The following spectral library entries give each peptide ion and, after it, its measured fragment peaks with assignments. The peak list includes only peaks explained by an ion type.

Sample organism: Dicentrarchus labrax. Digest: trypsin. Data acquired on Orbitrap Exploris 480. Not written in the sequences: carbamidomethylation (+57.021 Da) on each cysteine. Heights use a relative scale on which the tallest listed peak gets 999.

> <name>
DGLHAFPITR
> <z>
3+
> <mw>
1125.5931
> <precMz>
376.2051
mass/charge	height	assignment
120.081	689	imm(F)
145.060	79	a2
157.108	80	y1-H2O
158.092	116	y1-NH3
175.119	595	y1
234.650	46	y4-H2O^2
243.655	491	y4^2
259.139	154	y2-NH3
276.166	999	y2
322.187	81	int LHA
379.206	43	int GLHA
389.250	803	y3
395.201	51	a4
421.236	57	y7^2
423.196	184	b4
466.238	122	a5
468.289	38	y4-H2O
469.275	84	y4-NH3
476.227	94	b5-H2O
486.304	762	y4
494.235	354	b5
613.309	99	a6
623.295	46	b6-H2O
633.367	94	y5
641.304	354	b6
704.408	197	y6
//
How sure: 99%

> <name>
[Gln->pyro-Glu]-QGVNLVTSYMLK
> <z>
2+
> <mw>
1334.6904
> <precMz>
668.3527
mass/charge	height	assignment
129.102	486	y1-H2O
130.086	161	y1-NH3
136.076	999	imm(Y)
147.113	428	y1
240.134	231	a3
251.104	70	b3-NH3
260.197	331	y2
268.130	187	b3
334.143	105	int TSY-H2O
352.151	130	int TSY
354.180	185	a4
382.173	708	b4
391.238	179	y3
467.262	88	a5
483.192	82	int TSYM
495.258	807	b5
641.334	186	y5
742.383	767	y6
841.451	660	y7
954.538	145	y8
//
How sure: 99%

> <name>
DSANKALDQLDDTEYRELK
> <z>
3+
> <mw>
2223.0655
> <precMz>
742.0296
mass/charge	height	assignment
129.102	655	y1-H2O
130.086	347	y1-NH3
147.113	582	y1
175.071	467	a2
185.056	331	b2-H2O
185.128	66	int AL
203.066	495	b2
229.118	84	int LD
243.145	155	int NK
244.093	190	int DQ
256.093	550	b3-H2O
260.197	457	y2
274.103	110	b3
354.708	119	y5^2
357.176	97	int LDQ
388.146	143	b4
408.199	96	b8^2
469.751	431	y7^2
499.215	107	b5-NH3
516.242	93	b5
527.264	326	y8^2
545.344	101	y4
569.270	103	b6-H2O
570.257	134	b6-NH3
584.777	106	y9^2
587.281	281	b6
641.320	162	y10^2
650.996	102	y16^3
651.331	187	y16^3 isotope
674.677	105	y17^3
696.340	100	y11-H2O^2
696.839	211	y11-NH3^2
700.362	310	b7
703.692	151	y18^3
704.020	221	y18^3 isotope
705.350	209	y11^2
708.404	402	y5
736.026	189	parent-H2O^3
736.356	531	parent-NH3^3
762.861	235	y12^2
810.401	76	y13-H2O^2
815.390	434	b8
819.409	379	y13^2
837.444	342	y6
845.922	71	y14-H2O^2
846.415	94	y14-NH3^2
854.924	740	y14^2
918.969	332	y15^2
925.432	118	b9-H2O
926.422	166	b9-NH3
938.494	420	y7
943.450	366	b9
967.484	66	y16-NH3^2
967.981	86	y16-NH3^2 isotope
974.433	96	b17-NH3^2
975.994	189	y16^2
976.494	349	y16^2 isotope
982.950	199	b17^2
1003.000	68	y17-NH3^2
1011.516	106	y17^2
1012.013	152	y17^2 isotope
1053.521	540	y8
1150.528	193	y9-H2O
1168.548	999	y9
1281.629	253	y10
1286.581	91	b12
//
How sure: 99%

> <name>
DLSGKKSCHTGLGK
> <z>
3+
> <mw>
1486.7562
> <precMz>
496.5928
mass/charge	height	assignment
129.102	370	y1-H2O
130.087	85	y1-NH3
147.113	87	y1
186.124	93	y2-H2O
187.108	13	y2-NH3
201.124	999	a2
204.134	110	y2
211.108	20	b2-H2O
228.135	37	int GLG
229.118	137	b2
273.158	20	int SGK
298.139	11	b3-H2O
306.678	26	y6^2
316.151	16	b3
317.218	24	y3
374.238	67	y4
386.693	18	y7^2
401.253	22	int SGKK
420.557	126	y12^3
430.210	22	y8^2
458.252	98	y13^3
475.289	85	y5
490.590	98	parent-H2O^3
494.256	30	y9^2
507.247	27	b9^2
558.302	57	y10^2
577.804	33	y11-H2O^2
586.284	25	b11^2
586.815	125	y11^2
621.323	127	y12-H2O^2
630.331	649	y12^2
642.826	16	b12^2
671.335	31	b13^2
772.376	33	y7
841.408	23	y8-H2O
859.413	87	y8
969.497	15	y9-H2O
987.504	61	y9
//
How sure: 99%

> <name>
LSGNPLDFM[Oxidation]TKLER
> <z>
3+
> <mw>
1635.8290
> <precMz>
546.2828
mass/charge	height	assignment
120.081	137	imm(F)
173.128	456	a2
175.119	267	y1
183.114	136	b2-H2O
201.124	373	b2
240.135	151	b3-H2O
259.104	161	int SGN
269.123	47	int GNP
304.162	88	y2
326.171	257	int PLD
344.192	38	a4
372.188	81	b4
417.246	127	y3
452.213	49	b5-NH3
470.750	192	y7^2
496.262	63	y8-CH4SO^2
528.263	223	y8^2
584.804	146	y9^2
601.335	470	y10-CH4SO^2
624.323	89	y10-H2O^2
624.814	85	y10-NH3^2
633.332	999	y10^2
646.386	133	y5
686.863	44	y12-CH4SO^2
690.348	141	y11^2
718.859	101	y12^2
729.422	90	y6-CH4SO
762.382	193	y13^2
793.422	90	y6
876.498	181	y7-CH4SO
940.490	167	y7
991.523	242	y8-CH4SO
1055.525	320	y8
1104.600	74	y9-CH4SO
1168.597	96	y9
1265.655	84	y10
//
How sure: 99%

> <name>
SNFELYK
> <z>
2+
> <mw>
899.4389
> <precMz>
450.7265
mass/charge	height	assignment
120.081	490	imm(F)
129.102	479	y1-H2O
130.086	366	y1-NH3
136.076	999	imm(Y)
147.113	639	y1
174.087	128	a2
184.072	33	b2-H2O
185.056	271	b2-NH3
202.082	539	b2
234.123	41	int NF-CO
243.134	48	int EL
249.124	63	int FE-CO
249.160	103	int LY-CO
262.118	49	int NF
277.118	305	int FE
277.155	34	int LY
292.166	68	y2-H2O
310.176	590	y2
332.124	65	b3-NH3
349.150	61	b3
390.199	214	int FEL
423.260	360	y3
441.720	45	parent-H2O^2
461.166	105	b4-NH3
534.292	113	y4-H2O
552.301	233	y4
699.371	565	y5
796.387	204	y6-NH3
813.415	87	y6
//
How sure: 99%